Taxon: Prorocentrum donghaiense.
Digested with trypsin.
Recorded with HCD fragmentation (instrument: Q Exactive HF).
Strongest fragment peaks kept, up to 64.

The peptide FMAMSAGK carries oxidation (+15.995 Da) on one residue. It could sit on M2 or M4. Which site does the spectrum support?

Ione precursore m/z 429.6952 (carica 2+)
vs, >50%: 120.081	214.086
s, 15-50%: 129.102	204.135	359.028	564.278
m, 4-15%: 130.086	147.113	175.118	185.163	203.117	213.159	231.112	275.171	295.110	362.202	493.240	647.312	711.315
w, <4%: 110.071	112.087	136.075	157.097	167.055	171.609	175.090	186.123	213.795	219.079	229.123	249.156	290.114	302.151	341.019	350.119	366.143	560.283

The modification sits at M2, so the peptide is FM(ox)AMSAGK. On the basis of b2 at 295.110, y5 at 493.240 and y6 at 564.278, the site that fits is M2, not M4.

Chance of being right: 0.99
Assignments:
immonium F 120.081
y1-H2O 129.102
y1-NH3 130.086
y1 147.113
y2-H2O 186.123
y2 204.135
internal M(ox)A 219.079
b2-CH4SO 231.112
y3 275.171
internal AMS 290.114
b2 295.110
b3-CH4SO 302.151
internal M(ox)AM 350.119
y4 362.202
b3 366.143
y5 493.240
y6 564.278
y7-CH4SO 647.312
y7 711.315